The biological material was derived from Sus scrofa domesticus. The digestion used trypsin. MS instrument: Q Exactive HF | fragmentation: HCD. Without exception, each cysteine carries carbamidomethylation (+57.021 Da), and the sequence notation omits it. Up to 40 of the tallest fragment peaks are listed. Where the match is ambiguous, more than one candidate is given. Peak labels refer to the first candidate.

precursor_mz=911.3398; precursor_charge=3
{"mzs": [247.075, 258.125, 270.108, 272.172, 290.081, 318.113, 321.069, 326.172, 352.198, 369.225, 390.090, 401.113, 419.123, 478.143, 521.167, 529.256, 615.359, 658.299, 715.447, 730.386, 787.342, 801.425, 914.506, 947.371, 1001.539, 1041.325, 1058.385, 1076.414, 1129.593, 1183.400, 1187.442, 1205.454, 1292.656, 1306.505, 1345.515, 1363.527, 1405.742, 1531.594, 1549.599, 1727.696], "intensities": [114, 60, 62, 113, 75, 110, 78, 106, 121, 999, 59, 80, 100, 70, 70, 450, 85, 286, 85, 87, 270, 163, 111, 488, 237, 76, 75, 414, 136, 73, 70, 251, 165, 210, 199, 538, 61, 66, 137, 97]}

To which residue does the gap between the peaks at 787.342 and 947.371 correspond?
The distance between the peaks is 160.029, which fits the residue mass of cysteine (C) with carbamidomethylation, 160.031.

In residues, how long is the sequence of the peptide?
Number of residues: 23.

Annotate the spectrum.
y3 = 369.23 | y11 = 1363.53 | y7 = 947.37 | y4 = 529.26 | y8 = 1076.41 | y5 = 658.30 | y6 = 787.34 | y9 = 1205.45 | y10 = 1306.51 | y11-H2O = 1345.52 | y12 = 1549.60 | y3-NH3 = 352.20 | b2 = 247.08 | y2 = 272.17 | b3 = 318.11 | int EEC = 419.12 | int EEC-H2O = 401.11 | int CC = 321.07 | b9 = 1041.33 | int EC = 290.08 | b11 = 1183.40 | b4 = 478.14 | y9-H2O = 1187.44 | y12-H2O = 1531.59 | int AW = 258.13

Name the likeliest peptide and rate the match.
MDACCCSVGAAWGTEECEECPPR
Assignment confidence: almost certain, 99%

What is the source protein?
Fibrillin-1 (FBN1, Q9TV36), residues 977 to 999 (not unique: other genes encoding it, 8).

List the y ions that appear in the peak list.
y2, y3, y4, y5, y6, y7, y8, y9, y10, y11 and y12.

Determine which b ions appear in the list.
b2, b3, b4, b9 and b11.

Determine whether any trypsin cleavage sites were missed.
No missed cleavages.